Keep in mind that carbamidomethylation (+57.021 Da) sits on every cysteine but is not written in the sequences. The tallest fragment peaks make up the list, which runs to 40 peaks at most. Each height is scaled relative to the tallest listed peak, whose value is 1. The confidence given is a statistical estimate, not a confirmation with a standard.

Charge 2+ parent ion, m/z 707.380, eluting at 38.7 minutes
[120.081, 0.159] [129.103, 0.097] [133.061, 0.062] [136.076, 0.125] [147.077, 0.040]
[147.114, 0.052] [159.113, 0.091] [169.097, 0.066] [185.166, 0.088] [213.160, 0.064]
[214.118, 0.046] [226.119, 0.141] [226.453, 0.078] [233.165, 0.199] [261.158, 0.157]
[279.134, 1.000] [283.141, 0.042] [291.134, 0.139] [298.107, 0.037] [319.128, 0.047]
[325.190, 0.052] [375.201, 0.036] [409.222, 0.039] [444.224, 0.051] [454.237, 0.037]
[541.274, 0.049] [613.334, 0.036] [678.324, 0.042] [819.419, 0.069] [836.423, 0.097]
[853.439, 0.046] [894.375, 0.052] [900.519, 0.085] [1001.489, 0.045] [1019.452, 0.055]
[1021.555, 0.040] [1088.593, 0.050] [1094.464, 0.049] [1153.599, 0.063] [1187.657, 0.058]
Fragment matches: immonium F = 120.081 | y1 = 133.061 | a2 = 233.165 | b2 = 261.158 | b3 = 375.201 | b4-H2O = 444.224 | y4 = 454.237 | y5 = 541.274 | y8-NH3 = 836.423 | y8 = 853.439 | y10-H2O = 1021.555 | y11 = 1153.599
Top hit: FINSVQLASHLAN (prob. 99%)
Modified residues: none; Cleavages seen: 6 of 12; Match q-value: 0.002; Specificity: one end was not made by the enzyme; Order taken from the database: F1-I2, S4-V5, Q6-A8, H10-A12

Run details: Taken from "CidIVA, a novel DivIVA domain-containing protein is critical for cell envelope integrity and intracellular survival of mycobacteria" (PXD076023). Sample conditions: organism: Mycobacterium smegmatis; material: cell lysate immunoprecipitate; treatment: anti-FLAG pull-down; time: 12 h growth. Protease for the digest: trypsin. Precursors were fragmented using HCD; instrument: orbitrap.